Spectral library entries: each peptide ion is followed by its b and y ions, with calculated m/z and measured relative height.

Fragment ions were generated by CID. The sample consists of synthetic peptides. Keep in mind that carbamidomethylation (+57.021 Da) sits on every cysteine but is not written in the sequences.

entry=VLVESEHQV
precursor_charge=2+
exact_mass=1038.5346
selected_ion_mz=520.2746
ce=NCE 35
827.389 1.000 y7+; 728.321 0.440 y6+; 213.160 0.430 b2+;
599.278 0.300 y5+; 414.198 0.230 y7++; 512.246 0.220 y4+;
312.228 0.120 b3+; 441.271 0.110 b4+; 461.735 0.100 b8++;
383.204 0.080 y3+; 470.740 0.070 y8++; 794.404 0.040 b7+;
940.473 0.040 y8+; 657.345 0.030 b6+; 246.145 0.020 y2+;
922.463 0.020 b8+

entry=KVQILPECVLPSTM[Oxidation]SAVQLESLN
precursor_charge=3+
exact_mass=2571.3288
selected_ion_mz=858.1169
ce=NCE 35
1220.645 1.000 b22++; 590.842 0.680 b10++; 808.493 0.680 b7+;
1120.587 0.580 b20++; 1392.667 0.570 y13+; 582.397 0.460 b5+;
1164.103 0.400 b21++; 935.494 0.310 b17++; 999.524 0.290 b18++;
1180.676 0.290 b10+; 1056.066 0.260 b19++; 534.299 0.240 b9++;
802.430 0.230 y7+; 1067.592 0.220 b9+; 469.313 0.180 b4+;
703.362 0.160 y6+; 885.960 0.110 b16++; 733.408 0.090 b13++;
1505.752 0.080 y14+; 806.925 0.070 b14++; 575.304 0.060 y5+;
960.500 0.060 y9+; 968.523 0.060 b8+; 1107.535 0.060 y10+;
333.177 0.050 y3+; 462.219 0.050 y4+; 850.442 0.050 b15++;
679.450 0.040 b6+; 873.468 0.040 y8+; 484.765 0.030 b8++;
639.368 0.030 b11++; 682.884 0.030 b12++; 356.229 0.020 b3+;
1208.583 0.020 y11+; 1295.615 0.020 y12+; 340.229 0.010 b6++

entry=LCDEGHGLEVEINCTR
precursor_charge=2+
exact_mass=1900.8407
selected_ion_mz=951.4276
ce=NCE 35
1190.583 1.000 y10+; 712.272 0.389 b6+; 792.367 0.389 y6+;
1020.478 0.379 y8+; 891.435 0.326 y7+; 1110.488 0.326 b10+;
1352.615 0.305 b12+; 663.324 0.295 y5+; 1239.531 0.295 b11+;
1384.664 0.284 y12+; 1133.562 0.263 y9+; 1011.420 0.253 b9+;
882.377 0.242 b8+; 757.357 0.232 y13++; 894.886 0.221 y15++;
550.240 0.211 y4+; 1327.642 0.158 y11+; 769.293 0.137 b7+;
814.870 0.126 y14++; 664.325 0.116 y11++; 692.836 0.084 y12++;
436.197 0.074 y3+; 864.372 0.074 b15++; 1727.736 0.074 b15+;
1628.733 0.063 y14+; 518.192 0.032 b4+; 733.833 0.032 b13++;
813.848 0.032 b14++; 1466.658 0.032 b13+; 567.285 0.021 y9++;
276.167 0.011 y2+; 506.214 0.011 b9++; 575.213 0.011 b5+